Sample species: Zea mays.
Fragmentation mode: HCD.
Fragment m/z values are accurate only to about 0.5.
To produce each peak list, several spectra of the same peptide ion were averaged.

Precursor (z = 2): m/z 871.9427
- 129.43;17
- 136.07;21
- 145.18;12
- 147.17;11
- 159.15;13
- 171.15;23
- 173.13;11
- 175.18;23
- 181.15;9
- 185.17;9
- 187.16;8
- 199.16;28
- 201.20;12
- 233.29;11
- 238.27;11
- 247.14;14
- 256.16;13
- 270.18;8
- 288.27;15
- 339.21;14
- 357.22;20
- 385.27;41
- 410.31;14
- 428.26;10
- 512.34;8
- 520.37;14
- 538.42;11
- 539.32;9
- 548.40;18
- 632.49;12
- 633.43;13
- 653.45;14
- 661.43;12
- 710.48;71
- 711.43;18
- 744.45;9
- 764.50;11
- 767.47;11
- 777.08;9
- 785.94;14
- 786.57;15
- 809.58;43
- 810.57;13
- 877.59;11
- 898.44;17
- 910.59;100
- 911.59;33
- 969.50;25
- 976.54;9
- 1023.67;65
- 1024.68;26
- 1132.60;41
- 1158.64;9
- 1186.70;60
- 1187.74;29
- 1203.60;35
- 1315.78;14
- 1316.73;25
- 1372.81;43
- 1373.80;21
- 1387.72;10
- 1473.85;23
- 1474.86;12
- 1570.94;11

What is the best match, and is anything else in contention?
TAPTGEYLTVGSFMIR, 0.99

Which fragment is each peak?
immonium Y 136.07 | a2 145.18 | b2 173.13 | y1 175.18 | b3 270.18 | y2 288.27 | b5-H2O 410.31 | b5 428.26 | y9++ 512.34 | y4-H2O 548.40 | y5 653.45 | y6 710.48 | y6 isotope 711.43 | y14++ 785.94 | y7 809.58 | y7 isotope 810.57 | y8 910.59 | y8 isotope 911.59 | y9 1023.67 | y9 isotope 1024.68 | y10 1186.70 | y10 isotope 1187.74 | y11 1315.78 | y12 1372.81 | y12 isotope 1373.80 | y13 1473.85 | y13 isotope 1474.86 | y14 1570.94

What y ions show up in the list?
y1, y2, y5, y6, y7, y8, y9, y10, y11, y12, y13 and y14.